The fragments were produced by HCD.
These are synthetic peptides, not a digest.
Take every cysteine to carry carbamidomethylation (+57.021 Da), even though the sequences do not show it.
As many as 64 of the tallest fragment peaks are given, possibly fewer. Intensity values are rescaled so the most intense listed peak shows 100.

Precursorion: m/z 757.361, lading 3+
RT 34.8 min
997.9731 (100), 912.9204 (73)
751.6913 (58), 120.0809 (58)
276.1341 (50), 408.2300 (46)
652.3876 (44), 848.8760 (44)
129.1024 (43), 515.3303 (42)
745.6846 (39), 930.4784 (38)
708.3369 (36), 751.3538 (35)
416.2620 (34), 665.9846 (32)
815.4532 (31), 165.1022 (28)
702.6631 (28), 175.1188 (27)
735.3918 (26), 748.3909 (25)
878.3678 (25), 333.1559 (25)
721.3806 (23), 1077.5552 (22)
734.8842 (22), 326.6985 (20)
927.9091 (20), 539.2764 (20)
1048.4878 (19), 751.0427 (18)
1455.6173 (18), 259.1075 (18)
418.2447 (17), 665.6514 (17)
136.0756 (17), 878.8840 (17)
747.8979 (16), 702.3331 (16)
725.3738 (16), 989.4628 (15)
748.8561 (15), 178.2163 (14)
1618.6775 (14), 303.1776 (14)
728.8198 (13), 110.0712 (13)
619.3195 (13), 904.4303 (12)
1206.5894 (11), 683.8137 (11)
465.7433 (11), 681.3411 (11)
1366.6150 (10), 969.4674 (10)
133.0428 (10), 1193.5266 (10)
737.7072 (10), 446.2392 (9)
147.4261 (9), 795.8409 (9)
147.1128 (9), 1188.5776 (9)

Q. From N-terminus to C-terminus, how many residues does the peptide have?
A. Residues: 18.

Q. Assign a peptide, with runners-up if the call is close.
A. FQGIKSNECEFDYHVLQR
Chance of being right: 0.99

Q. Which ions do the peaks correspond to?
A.
175.1188,y1+
303.1776,y2+
416.2620,y3+
515.3303,y4+
652.3876,y5+
326.6985,y5++
815.4532,y6+
408.2300,y6++
930.4784,y7+
465.7433,y7++
1077.5552,y8+
539.2764,y8++
1206.5894,y9+
1366.6150,y10+
683.8137,y10++
848.8760,y13++
912.9204,y14++
969.4674,y15++
997.9731,y16++
665.6514,y16+++
708.3369,y17+++
276.1341,b2+
333.1559,b3+
446.2392,b4+
1193.5266,b10+
1455.6173,b12+
1618.6775,b13+
878.3678,b14++
927.9091,b15++
1048.4878,b17++
1188.5776,y9-H2O+
989.4628,y16-NH3++
259.1075,b2-NH3+
418.2447,a4+
751.3538,prec-H2O+++
751.6913,prec-NH3+++
110.0712,imm. H
120.0809,imm. F
133.0428,imm. C(cam)
136.0756,imm. Y
665.9846,y16+++ isotope